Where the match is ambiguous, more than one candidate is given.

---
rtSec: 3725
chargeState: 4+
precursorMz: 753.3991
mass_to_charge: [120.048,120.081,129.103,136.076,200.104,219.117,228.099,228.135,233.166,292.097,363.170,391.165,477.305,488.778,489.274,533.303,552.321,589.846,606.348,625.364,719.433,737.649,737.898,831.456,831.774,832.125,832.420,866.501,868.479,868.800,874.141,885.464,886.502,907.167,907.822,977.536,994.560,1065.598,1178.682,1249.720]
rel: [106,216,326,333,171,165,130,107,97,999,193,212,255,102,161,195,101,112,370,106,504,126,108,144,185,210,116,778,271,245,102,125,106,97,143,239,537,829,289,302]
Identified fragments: [(120.081, "Imm-F"), (129.103, "y1-H2O"), (136.076, "Imm-Y"), (200.104, "internal AQ"), (228.099, "b3-CH4SO"), (228.135, "internal VQ"), (292.097, "b3"), (363.170, "a4"), (391.165, "b4"), (477.305, "y4"), (488.778, "y8-H2O^2+"), (489.274, "y8-NH3^2+"), (533.303, "y9^2+"), (552.321, "internal YKFI"), (589.846, "y10^2+"), (606.348, "y5"), (625.364, "y11^2+"), (719.433, "y6"), (831.456, "y21^3+"), (866.501, "y7"), (874.141, "y22^3+"), (886.502, "y15^2+"), (907.167, "y23^3+"), (977.536, "y8-NH3"), (994.560, "y8"), (1065.598, "y9"), (1178.682, "y10"), (1249.720, "y11")]
Plausible peptides:
#1 SGM(ox)VQTEAQYKFIYVAIAQFIETTKK 90%
Mods: oxidation on M3
Elemental formula: C138H216N32O41S
Calculated mass: 3009.5521 Da
Error: +5.0 ppm
Bond coverage: 12 of 25
Protein: Tyrosine-protein phosphatase non-receptor type 6 (PTPN6, P29350)
Order not shown by the fragments: S1-M3, T6-K11, F12-V15, T23-K26

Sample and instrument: Organism of origin: Homo sapiens. The proteins underwent trypsin digestion. Ions fragmented via HCD.